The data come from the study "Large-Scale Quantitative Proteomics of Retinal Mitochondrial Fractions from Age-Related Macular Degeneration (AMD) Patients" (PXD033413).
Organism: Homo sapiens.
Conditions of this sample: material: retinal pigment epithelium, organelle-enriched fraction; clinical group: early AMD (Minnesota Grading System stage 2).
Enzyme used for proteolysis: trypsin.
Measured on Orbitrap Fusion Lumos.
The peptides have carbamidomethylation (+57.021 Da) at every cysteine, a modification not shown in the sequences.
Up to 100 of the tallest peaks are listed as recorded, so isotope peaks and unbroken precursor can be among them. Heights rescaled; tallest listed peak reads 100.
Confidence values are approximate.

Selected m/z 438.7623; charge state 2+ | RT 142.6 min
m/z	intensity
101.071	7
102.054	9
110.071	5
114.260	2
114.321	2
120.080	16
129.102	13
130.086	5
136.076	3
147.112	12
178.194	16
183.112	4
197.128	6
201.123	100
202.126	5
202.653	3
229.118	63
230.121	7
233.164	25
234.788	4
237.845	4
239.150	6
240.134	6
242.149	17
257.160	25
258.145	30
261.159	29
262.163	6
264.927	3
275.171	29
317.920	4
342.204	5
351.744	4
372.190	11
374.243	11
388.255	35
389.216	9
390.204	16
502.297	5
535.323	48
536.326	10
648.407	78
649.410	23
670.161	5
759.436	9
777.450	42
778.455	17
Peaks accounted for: 101.07 = Imm-Q | 102.05 = Imm-E | 120.08 = Imm-F | 129.10 = y1-H2O | 130.09 = y1-NH3 | 147.11 = y1 | 201.12 = a2 | 202.13 = a2 isotope | 229.12 = b2 | 230.12 = b2 isotope | 233.16 = int(IF-CO) | 242.15 = int(LQ) | 257.16 = y2-H2O | 258.15 = y2-NH3 | 261.16 = int(IF) | 262.16 = int(IF) isotope | 275.17 = y2 | 342.20 = b3 | 372.19 = int(EIF-H2O) | 374.24 = int(IFL) | 388.26 = y3 | 389.22 = int(FLQ) | 390.20 = int(EIF) | 535.32 = y4 | 536.33 = y4 isotope | 648.41 = y5 | 649.41 = y5 isotope | 759.44 = y6-H2O | 777.45 = y6 | 778.46 = y6 isotope
Likeliest peptide: VEIFLQK
Conf.: 99%
Elemental formula: C42H69N9O11 | Precursor mass error: -1.8 ppm | Bonds covered: 6 of 6 | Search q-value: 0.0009 | Cleavage: one end was not made by the enzyme | Order taken from the database: none